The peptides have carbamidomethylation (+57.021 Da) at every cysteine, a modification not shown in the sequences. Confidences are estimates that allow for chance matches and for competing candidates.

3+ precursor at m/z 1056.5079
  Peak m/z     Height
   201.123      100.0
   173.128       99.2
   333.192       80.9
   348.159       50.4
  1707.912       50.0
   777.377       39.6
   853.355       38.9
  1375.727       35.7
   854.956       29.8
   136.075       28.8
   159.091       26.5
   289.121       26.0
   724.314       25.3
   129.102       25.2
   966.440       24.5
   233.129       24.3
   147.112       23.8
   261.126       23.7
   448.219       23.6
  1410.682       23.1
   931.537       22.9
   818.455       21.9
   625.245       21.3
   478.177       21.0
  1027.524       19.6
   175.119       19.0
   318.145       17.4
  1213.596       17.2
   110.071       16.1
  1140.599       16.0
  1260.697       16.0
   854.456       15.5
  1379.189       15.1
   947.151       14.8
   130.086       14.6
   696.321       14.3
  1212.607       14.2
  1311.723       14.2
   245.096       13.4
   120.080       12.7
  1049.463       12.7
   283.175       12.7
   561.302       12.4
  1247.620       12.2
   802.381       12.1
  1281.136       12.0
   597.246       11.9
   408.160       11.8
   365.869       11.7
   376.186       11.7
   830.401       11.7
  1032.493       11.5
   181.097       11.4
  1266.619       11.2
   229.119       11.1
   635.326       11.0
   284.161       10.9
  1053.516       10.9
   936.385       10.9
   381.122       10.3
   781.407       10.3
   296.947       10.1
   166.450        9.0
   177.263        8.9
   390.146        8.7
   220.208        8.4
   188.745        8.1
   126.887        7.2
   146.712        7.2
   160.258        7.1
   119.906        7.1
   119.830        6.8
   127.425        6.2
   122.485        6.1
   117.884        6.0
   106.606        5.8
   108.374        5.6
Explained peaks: y1 at 147.112, y2 at 333.192, y3 at 448.219, y4 at 561.302, y6 at 777.377, y8 at 1027.524, y9 at 1140.599, y15 at 1707.912, y15 2+ at 854.456, y24 2+ at 1410.682, b2 at 201.123, b3 at 348.159, y1-H2O at 129.102, y1-NH3 at 130.086, b3-CH4SO at 284.161, a2 at 173.128, int VE at 229.119, int M(ox)P at 245.096, int IM(ox) at 261.126, int PGK at 283.175, int PYG at 318.145, int FVE at 376.186, int YGC at 381.122, int M(ox)PY at 408.160, int PYGC at 478.177, int PYGCF at 625.245, int PYGCFV at 724.314, Imm-H at 110.071, Imm-F at 120.080, Imm-Y at 136.075, Imm-W at 159.091, y15 2+ isotope at 854.956
Best hit: SIM(ox)PYGCFVEIM(ox)PGKDGLLHISEIDWK (very likely, 90%)
Chemical formula: C143H219N33O42S3
Error: -5.0 ppm
Matched intensity: 60%
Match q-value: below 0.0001
Protein: Polyribonucleotide nucleotidyltransferase (pnp, A0A2G9IGZ6)
Residues: 644-670
Species: Prevotella intermedia
Residues the ladder does not order: S1-I2, P4-M12, P13-L18, H20-I21, S22-E23

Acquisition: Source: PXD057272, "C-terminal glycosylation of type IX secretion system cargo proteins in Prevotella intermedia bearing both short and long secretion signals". The sample derives from Prevotella intermedia ATCC 25611 = DSM 20706. Conditions of this sample: strain: ATCC 25611; medium: brain-heart infusion and tryptic soy broth with hemin, vitamin K and cysteine; time: 24 h growth. Proteins were proteolysed with trypsin. Mass spectrometer used: Orbitrap Fusion Lumos.